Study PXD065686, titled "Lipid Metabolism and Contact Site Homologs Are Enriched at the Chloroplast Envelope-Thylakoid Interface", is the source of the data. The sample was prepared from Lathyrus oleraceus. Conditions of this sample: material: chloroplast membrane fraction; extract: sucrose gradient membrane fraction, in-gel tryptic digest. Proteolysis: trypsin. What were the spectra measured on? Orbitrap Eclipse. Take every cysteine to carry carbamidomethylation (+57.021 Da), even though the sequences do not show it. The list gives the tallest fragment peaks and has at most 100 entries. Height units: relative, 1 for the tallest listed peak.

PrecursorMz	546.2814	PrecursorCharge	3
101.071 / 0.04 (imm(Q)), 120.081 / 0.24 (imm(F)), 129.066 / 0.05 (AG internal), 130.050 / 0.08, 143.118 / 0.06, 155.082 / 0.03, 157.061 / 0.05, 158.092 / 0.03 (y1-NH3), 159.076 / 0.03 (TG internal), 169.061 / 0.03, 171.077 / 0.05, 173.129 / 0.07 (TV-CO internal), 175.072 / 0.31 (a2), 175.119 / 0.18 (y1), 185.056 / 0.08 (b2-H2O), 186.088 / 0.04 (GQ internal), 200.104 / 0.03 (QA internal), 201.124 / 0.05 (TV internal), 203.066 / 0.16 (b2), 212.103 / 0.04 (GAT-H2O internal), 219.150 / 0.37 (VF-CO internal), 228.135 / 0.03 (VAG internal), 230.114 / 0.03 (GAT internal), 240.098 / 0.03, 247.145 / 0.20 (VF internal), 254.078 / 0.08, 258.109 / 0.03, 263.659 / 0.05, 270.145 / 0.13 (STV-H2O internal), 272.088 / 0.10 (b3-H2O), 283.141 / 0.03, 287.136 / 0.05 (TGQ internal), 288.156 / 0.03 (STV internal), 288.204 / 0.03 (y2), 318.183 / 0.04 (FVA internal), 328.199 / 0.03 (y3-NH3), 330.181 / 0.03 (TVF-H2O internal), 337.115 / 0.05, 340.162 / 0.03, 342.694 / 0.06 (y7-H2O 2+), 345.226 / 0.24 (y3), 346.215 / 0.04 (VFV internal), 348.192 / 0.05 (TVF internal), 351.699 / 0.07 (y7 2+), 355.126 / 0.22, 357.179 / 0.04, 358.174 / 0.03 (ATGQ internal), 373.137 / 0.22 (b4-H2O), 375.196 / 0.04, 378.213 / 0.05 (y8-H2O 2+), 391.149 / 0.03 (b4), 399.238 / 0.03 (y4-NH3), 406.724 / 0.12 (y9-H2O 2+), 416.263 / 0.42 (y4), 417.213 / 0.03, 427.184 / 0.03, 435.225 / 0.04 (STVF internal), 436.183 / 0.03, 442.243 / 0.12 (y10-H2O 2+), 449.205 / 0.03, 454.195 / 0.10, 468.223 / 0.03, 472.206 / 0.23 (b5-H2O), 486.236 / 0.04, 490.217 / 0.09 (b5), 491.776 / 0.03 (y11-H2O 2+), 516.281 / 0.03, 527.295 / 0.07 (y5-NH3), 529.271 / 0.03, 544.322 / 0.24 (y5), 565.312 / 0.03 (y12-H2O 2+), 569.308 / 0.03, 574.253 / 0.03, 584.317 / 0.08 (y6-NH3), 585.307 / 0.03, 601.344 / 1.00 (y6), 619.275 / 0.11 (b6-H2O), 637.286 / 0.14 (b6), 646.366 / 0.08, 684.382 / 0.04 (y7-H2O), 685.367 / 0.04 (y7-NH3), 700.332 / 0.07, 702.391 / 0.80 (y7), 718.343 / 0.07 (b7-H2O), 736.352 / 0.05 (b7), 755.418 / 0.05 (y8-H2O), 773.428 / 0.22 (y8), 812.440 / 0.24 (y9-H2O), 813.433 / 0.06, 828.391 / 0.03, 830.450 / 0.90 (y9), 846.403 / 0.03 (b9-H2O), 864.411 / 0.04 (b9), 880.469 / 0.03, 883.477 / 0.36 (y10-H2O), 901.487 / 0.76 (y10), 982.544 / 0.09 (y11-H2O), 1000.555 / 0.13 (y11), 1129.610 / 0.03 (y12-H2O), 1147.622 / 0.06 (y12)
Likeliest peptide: DSSTVFVAGATGQAGIR
Posterior probability: 99%
Mods: none; Molecular formula: C69H113N21O25; Matched intensity: 86%; Bond coverage: 14 of 16; Protein match: NAD(P)-binding domain-containing protein (KIW84_075688, A0A9D4ZZT6); Protein's organism: Pisum sativum; Precursor neutral mass: 1635.822 Da; Residues the ladder does not order: D1-S2, S3-T4